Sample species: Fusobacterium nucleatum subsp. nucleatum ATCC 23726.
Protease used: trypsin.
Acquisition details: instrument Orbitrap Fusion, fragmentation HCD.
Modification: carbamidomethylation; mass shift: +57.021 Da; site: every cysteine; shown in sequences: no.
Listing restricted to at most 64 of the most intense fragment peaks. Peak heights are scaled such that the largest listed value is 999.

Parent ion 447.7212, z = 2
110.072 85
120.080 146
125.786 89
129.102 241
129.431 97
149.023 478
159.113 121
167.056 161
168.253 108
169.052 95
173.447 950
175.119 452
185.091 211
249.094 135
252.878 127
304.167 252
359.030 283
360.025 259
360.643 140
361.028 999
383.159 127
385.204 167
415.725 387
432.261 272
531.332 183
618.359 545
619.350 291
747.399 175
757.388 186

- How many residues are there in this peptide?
  Its length is 7 residues.

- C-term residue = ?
  Arginine, i.e. R.

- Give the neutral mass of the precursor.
  Taking the proton mass 1.00728 off the m/z and then multiplying by 2 gives 893.428 Da.

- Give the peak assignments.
  y1+ +R (175.119) | y2+ +E (304.167) | y3+ +K (432.261) | y4+ +V (531.332) | y5+ +S (618.359) | y6+ +E (747.399) | a2+ (249.094) | parent-CH4SO++ (415.725)

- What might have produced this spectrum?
  M(ox)ESVKER
Chance of being right: 99%

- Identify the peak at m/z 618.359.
  m/z: 618.359 | Ion: y5+ | Description: the last 5 residues (SVKER), charge 1+